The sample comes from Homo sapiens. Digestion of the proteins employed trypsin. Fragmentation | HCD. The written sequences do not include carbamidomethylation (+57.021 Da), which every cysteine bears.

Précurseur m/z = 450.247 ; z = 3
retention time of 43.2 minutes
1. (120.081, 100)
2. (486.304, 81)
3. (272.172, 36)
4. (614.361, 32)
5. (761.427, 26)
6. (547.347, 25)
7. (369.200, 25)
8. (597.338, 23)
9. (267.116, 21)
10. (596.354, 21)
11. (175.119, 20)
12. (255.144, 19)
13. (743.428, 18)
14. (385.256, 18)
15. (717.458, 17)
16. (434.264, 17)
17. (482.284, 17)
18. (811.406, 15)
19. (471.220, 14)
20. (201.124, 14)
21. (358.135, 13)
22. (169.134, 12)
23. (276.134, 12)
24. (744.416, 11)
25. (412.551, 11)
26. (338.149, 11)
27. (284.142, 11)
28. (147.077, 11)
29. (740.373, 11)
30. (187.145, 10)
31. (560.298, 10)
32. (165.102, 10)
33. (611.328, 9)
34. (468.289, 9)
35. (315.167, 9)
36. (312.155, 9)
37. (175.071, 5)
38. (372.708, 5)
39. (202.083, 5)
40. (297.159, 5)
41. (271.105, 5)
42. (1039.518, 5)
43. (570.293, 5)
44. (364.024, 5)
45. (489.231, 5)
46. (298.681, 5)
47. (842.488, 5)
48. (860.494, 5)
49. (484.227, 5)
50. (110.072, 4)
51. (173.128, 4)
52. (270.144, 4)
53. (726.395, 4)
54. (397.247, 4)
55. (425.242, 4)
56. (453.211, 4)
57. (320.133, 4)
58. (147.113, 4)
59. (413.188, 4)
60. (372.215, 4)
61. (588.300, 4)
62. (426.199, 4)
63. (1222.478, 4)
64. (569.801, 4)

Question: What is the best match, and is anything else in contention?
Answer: SSNSLVFQTLPR
Chance of being right: 99%

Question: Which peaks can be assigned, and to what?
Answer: immonium F 120.081 | a2+ 147.077 | internal-SL-CO 173.128 | b2+ 175.071 | y1+ 175.119 | internal-SL 201.124 | internal-SN 202.083 | y2-NH3+ 255.144 | b3-H2O+ 271.105 | y2+ 272.172 | internal-FQ 276.134 | y5-H2O++ 298.681 | internal-NSL 315.167 | b4-H2O+ 358.135 | y6-H2O++ 372.215 | y6-NH3++ 372.708 | y3+ 385.256 | y4-H2O+ 468.289 | b5-H2O+ 471.220 | y4+ 486.304 | b5+ 489.231 | b6-H2O+ 570.293 | b6+ 588.300 | y5-H2O+ 596.354 | y5-NH3+ 597.338 | y5+ 614.361 | y6-H2O+ 743.428 | y6+ 761.427 | y7-H2O+ 842.488 | y7+ 860.494

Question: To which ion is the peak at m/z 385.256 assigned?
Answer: Ion: y3+. m/z: 385.256. Corresponds to the last 3 residues (LPR), charge 1+.

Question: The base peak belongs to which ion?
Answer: What appears at m/z 120.081 is immonium F, namely the immonium ion of phenylalanine.